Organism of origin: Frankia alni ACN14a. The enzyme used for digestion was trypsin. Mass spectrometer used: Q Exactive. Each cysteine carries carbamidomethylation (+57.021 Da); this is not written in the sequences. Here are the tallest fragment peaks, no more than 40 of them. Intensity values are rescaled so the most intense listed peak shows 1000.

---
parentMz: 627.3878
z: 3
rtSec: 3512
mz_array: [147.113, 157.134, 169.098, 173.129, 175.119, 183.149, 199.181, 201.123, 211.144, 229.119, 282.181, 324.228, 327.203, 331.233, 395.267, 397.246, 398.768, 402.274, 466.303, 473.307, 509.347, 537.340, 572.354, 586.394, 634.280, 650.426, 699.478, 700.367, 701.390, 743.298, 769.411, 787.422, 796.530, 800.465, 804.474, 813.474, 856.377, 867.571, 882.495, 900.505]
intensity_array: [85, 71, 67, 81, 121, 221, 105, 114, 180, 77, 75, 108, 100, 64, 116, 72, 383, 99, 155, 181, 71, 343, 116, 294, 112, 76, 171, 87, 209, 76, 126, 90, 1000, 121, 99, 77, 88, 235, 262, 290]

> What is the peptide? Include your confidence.
1. IDKITELSIAPLLAAAIK (99%)

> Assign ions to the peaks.
y8 = 796.530 | y8²⁺ = 398.768 | internal-PLLAAA = 537.340 | y6 = 586.394 | b8 = 900.505 | b8-H2O = 882.495 | y9 = 867.571 | internal-PL-CO = 183.149 | y5 = 473.307 | internal-PL = 211.144 | y7 = 699.478 | internal-PLLAA = 466.303 | internal-IAPL = 395.267 | a2 = 201.123 | internal-PLL = 324.228 | internal-LAAA = 327.203 | y4 = 402.274 | y1 = 147.113 | b2 = 229.119 | b7 = 813.474 | internal-IAP = 282.181 | internal-AP = 169.098 | y3 = 331.233

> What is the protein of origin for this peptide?
Ribose-phosphate pyrophosphokinase (prs, Q0RCC1), residues 291 to 308.

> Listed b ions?
b2, b7 and b8.